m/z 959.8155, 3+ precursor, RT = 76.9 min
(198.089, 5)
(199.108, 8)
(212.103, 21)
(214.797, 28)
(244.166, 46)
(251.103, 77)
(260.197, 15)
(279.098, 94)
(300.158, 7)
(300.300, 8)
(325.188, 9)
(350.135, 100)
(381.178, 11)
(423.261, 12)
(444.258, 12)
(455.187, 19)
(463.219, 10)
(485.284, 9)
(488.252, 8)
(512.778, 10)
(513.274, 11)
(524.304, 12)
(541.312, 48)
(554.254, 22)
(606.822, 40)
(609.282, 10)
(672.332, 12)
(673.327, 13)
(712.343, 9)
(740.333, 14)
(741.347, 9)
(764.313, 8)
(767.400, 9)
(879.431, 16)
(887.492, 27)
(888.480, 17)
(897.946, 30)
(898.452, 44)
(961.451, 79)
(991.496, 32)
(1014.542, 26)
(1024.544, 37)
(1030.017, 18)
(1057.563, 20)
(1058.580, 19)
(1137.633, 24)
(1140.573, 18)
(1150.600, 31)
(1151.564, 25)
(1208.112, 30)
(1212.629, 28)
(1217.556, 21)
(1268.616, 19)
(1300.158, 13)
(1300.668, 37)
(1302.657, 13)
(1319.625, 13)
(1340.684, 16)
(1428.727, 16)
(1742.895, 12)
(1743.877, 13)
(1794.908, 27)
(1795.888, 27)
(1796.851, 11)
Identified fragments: 260.197 -> y2 +IK, 423.261 -> y3 +Y, 524.304 -> y4 +T, 887.492 -> y7 +SYL, 1024.544 -> y8 +H, 512.778 -> y8²⁺, 1137.633 -> y9 +L, 1742.895 -> y14, 1057.563 -> y18²⁺, 1150.600 -> y20²⁺ +GE, 1208.112 -> y21²⁺ +D, 1300.158 -> y23²⁺ +AL, 279.098 -> b2 +DY, 350.135 -> b3 +A, 463.219 -> b4 +L, 764.313 -> b7 +DGE, 251.103 -> a2, 300.158 -> int(ALD), 1300.668 -> y23²⁺ isotope
Peptide candidates:
#1 DYALDGESGKVSNLQYLHSYLTYIK: very high
Mods: none; Monoisotopic mass: 2876.4232 Da; Cleavages seen: 12 of 24; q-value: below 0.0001; From protein: Signal recognition particle subunit SRP68 (Srp68, Q8BMA6); Position in protein: 362-386; Species: Mus musculus; Observed mass: 2876.425 Da; Residues whose order the peaks leave open: D1-Y2, G6-E7, S8-V11, S12-Y16, S19-L21, I24-K25

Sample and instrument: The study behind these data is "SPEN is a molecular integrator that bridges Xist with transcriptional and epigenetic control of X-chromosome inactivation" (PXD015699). The sample material stems from Mus musculus. The sample: material: nuclear extract; extract: GFP-trap immunoprecipitate. Protein digestion was performed with trypsin. Mass spectrometer: Q Exactive HF-X. Fragmentation method: HCD.